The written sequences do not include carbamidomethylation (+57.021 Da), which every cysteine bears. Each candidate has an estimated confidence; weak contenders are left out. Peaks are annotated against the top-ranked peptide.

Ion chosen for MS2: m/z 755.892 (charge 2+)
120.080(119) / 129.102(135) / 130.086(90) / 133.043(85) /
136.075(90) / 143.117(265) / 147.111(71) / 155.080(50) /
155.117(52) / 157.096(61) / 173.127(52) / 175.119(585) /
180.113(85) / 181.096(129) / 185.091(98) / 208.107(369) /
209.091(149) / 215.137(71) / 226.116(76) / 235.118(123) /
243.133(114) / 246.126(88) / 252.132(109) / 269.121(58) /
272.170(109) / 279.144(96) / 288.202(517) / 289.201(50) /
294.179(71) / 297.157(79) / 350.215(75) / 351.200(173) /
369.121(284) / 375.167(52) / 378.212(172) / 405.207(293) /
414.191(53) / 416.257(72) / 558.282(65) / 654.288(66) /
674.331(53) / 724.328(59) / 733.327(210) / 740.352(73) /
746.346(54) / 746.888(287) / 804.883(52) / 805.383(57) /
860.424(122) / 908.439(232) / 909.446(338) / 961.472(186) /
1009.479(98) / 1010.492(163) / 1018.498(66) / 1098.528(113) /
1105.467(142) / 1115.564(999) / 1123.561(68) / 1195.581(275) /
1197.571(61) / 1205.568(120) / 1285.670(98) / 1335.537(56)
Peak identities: int(PG) 155.080; y1 175.119; b2-H2O 208.107; b2-NH3 209.091; int(TL) 215.137; b2 226.116; int(LE) 243.133; int(PGN) 269.121; b3-H2O 279.144; y2 288.202; b3 297.157; b4-H2O 378.212; y10 2+ 558.282; p-H2O 2+ 746.888; y9 1018.498; y10-NH3 1098.528; y10 1115.564; b12-H2O 1205.568; y12 1285.670
Candidate: QPAVPGNTLETDLR
Confidence: 90%
Mods: none
Molecular formula: C64H107N19O23
Calculated monoisotopic mass: 1509.7787 Da
From protein: Holliday junction recognition protein (Hjurp, Q6PG16)
Protein positions: 118-131
Organism: Mus musculus
Observed mass: 1509.769 Da
Residues the ladder does not order: Q1-P2, G6-D12

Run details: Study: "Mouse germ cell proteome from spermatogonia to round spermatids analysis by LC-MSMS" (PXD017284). Taxon: Mus musculus. Sample details: material: male germ cells; fraction: fraction 1. Digestion: trypsin. Which instrument and fragmentation? Q Exactive HF and HCD.